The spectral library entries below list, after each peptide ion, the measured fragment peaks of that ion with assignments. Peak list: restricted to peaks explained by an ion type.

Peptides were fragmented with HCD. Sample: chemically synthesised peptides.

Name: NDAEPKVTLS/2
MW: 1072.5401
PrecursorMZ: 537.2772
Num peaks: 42
106.050 4 y1
201.087 4 AE internal
201.123 1 y2-H2O
202.082 10 a2
212.066 2 b2-H2O
213.050 1 b2-NH3
215.139 3 TL internal
219.134 14 y2
226.155 2 PK internal
230.077 58 b2
273.119 3 a3
283.103 1 b3-H2O
284.087 3 b3-NH3
301.114 35 b3
316.115 2 DAE internal
320.181 3 y3
402.162 6 a4
412.146 3 b4-H2O
413.130 6 b4-NH3
413.737 1 y8-H2O++
419.206 5 b8-H2O++
428.215 6 b8++
430.157 59 b4
475.751 22 b9-H2O++
480.255 1 y9++
484.756 23 b9++
528.274 21 prec-H2O++
539.356 14 PKVTL internal
547.346 2 y5
626.387 3 y6-H2O
644.398 100 y6
754.372 7 b7
755.430 5 y7-H2O
773.440 28 y7
826.465 2 y8-H2O
837.410 7 b8-H2O
844.478 44 y8
855.421 28 b8
950.496 3 b9-H2O
951.485 4 b9-NH3
959.504 2 y9
968.505 21 b9
Confidence: 99%

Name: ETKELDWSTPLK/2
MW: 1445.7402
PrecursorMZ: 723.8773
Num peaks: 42
129.102 95 y1-H2O
130.086 11 y1-NH3
147.113 28 y1
159.092 5 immonium W
183.149 11 PL-CO internal
203.103 7 a2
211.144 11 PL internal
212.139 4 TK-H2O internal
213.087 5 b2-H2O
230.150 11 TK internal
231.098 4 b2
240.134 5 KE-H2O internal
258.145 2 KE internal
260.197 11 y2
302.113 3 DW internal
339.239 6 y3-H2O
341.182 9 b3-H2O
357.250 100 y3
359.193 7 b3
371.229 3 KEL internal
440.290 4 y4-H2O
458.298 17 y4
470.225 30 b4-H2O
486.257 4 KELD internal
488.236 14 b4
545.330 16 y5
583.309 10 b5-H2O
600.322 4 y10-NH3++
608.833 26 y10++
659.357 10 y11++
698.336 11 b6-H2O
714.873 44 prec-H2O++
716.345 5 b6
731.409 31 y6
846.436 30 y7
884.416 3 b7-H2O
959.521 33 y8
971.446 2 b8-H2O
1070.552 5 y9-H2O
1072.495 4 b9-H2O
1088.563 33 y9
1216.659 7 y10
Confidence: 99%

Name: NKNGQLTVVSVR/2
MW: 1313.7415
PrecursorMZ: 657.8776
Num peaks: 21
175.119 21 y1
225.135 10 b2-H2O
226.118 38 b2-NH3
243.145 25 b2
339.177 4 b3-H2O
340.160 10 b3-NH3
357.187 12 b3
361.220 13 y3
414.209 3 b4
460.287 13 y4
559.358 12 y5
591.845 3 y11-H2O++
600.858 16 y11++
648.868 10 prec-H2O++
649.365 41 prec-NH3++
660.402 37 y6
773.490 32 y7
901.548 13 y8
958.568 80 y9
1055.589 12 y10-NH3
1072.611 100 y10
Confidence: 99%

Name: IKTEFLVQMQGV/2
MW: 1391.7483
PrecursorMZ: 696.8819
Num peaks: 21
120.079 18 immonium F
242.183 17 b2
260.104 15 QM internal
303.164 28 y3
434.206 19 y4
562.268 73 y5
601.313 14 b10-NH3++
609.824 27 b10++
619.337 22 b5
631.322 27 y11-H2O++
638.338 21 b11++
640.335 12 y11++
661.326 24 y6
687.870 91 prec-H2O++
688.366 100 prec-NH3++
732.422 33 b6
831.501 96 b7
959.547 28 b8
1090.588 34 b9
1151.556 18 y10
1218.645 15 b10
Confidence: 99%

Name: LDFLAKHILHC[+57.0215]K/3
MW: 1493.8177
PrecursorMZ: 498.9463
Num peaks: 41
110.071 29 immonium H
120.081 79 immonium F
129.102 73 y1-H2O
130.087 8 y1-NH3
133.043 8 immonium C(cam)
147.113 14 y1
200.139 27 AK internal
201.123 43 a2
223.155 12 HI-CO internal
229.118 36 b2
233.165 35 FL-CO internal
235.108 53 DF-CO internal
251.150 26 HI internal
261.160 21 FL internal
263.103 52 DF internal
289.133 19 y2-H2O
290.115 10 y2-NH3
298.097 24 HC[+57.0215] internal
307.143 100 y2
364.234 19 HIL internal
376.187 31 b3
404.219 25 y6++
411.181 11 LHC[+57.0215] internal
426.191 7 y3-H2O
444.202 64 y3
447.224 7 DFLA internal
450.283 9 LAKH internal
468.267 12 y7++
492.331 6 KHIL internal
501.294 11 HILH internal
503.784 22 y8++
557.287 55 y4
560.326 23 y9++
633.860 19 y10++
670.371 35 y5
691.375 19 y11++
807.432 66 y6
825.464 9 b7
935.526 19 y7
938.546 8 b8
1006.562 22 y8
Confidence: 99%

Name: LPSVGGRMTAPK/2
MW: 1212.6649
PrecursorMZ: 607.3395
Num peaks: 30
129.102 74 y1-H2O
130.086 25 y1-NH3
147.113 52 y1
157.097 13 VG internal
167.081 12 PS-H2O internal
183.149 25 a2
185.092 25 PS internal
211.144 15 b2
226.155 19 y2-H2O
244.165 71 y2
280.166 9 b3-H2O
298.175 12 b3
315.202 9 y3
458.757 7 y9++
502.273 10 y10++
541.793 7 y11-H2O++
542.288 7 y11-NH3++
550.798 100 y11++
598.334 9 prec-H2O++
598.826 7 prec-NH3++
800.409 7 y8-NH3
817.436 61 y8
871.484 5 a9
899.480 10 b9
916.505 33 y9
942.519 26 a10
970.513 20 b10
986.520 9 y10-NH3
1003.534 91 y10
1100.589 18 y11
Confidence: 99%